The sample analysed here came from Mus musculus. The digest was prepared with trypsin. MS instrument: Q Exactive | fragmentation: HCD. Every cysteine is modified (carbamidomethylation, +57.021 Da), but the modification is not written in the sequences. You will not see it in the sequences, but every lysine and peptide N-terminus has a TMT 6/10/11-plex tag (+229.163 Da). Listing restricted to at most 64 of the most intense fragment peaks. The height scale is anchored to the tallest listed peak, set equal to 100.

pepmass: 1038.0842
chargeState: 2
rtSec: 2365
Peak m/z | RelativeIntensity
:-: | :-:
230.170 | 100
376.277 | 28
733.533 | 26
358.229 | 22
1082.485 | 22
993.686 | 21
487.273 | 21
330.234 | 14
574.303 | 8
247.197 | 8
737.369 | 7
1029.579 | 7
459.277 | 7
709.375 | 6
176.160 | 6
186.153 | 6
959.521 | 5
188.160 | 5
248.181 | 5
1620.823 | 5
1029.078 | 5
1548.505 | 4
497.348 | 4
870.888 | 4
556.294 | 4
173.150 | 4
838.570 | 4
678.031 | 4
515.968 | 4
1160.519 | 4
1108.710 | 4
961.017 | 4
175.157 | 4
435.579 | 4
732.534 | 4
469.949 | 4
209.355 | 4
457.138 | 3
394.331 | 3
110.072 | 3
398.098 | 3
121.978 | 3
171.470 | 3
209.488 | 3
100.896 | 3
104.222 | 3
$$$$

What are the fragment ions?
376.28: y1 +K, 733.53: y2 +K, 993.69: y4 +FI, 1108.71: y5 +D, 358.23: b1 +Q, 487.27: b2 +E, 574.30: b3 +S, 737.37: b4 +Y, 1082.49: b7 +TED, 556.29: b3-H2O, 330.23: a1, 459.28: a2, 709.38: a4, 1029.08: prec-H2O(2+), 1029.58: prec-NH3(2+), 230.17: intact tag

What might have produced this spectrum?
#1 QESYTEDFIKK | near certain, 99%

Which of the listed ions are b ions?
b1, b2, b3, b4 and b7.